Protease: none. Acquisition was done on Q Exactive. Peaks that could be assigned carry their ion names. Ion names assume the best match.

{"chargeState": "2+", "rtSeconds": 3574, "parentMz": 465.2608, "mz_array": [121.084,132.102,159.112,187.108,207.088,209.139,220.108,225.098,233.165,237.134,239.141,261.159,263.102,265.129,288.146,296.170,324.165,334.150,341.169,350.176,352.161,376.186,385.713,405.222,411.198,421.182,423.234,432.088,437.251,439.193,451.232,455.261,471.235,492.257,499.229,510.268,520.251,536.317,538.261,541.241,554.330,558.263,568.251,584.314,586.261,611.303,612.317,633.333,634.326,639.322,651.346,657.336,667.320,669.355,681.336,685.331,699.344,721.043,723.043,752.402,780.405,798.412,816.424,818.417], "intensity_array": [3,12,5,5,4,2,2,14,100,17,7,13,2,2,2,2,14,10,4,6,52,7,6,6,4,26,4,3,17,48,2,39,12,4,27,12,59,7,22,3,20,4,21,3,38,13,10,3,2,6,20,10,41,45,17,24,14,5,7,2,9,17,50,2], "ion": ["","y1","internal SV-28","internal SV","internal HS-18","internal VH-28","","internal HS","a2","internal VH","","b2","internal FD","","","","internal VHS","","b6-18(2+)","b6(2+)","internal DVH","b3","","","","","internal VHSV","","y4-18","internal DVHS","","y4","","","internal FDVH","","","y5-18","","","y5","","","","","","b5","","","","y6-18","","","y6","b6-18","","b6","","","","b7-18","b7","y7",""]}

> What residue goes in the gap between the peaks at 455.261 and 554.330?
For a gap of 99.069, the match is valine (V), with residue mass 99.068.

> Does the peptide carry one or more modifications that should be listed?
None to report.

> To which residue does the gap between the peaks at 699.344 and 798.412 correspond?
Observed 99.068, residue mass 99.068, matched to valine (V).

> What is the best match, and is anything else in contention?
LFDVHSVL
Match probability: 0.99
Other contenders: none

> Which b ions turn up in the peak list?
b2, b3, b5, b6 and b7.

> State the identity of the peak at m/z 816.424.
Identity of m/z 816.424: y7 - the last 7 residues (FDVHSVL), charge 1+.

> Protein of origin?
CD276 antigen (CD276, Q5ZPR3), residues 419 to 426.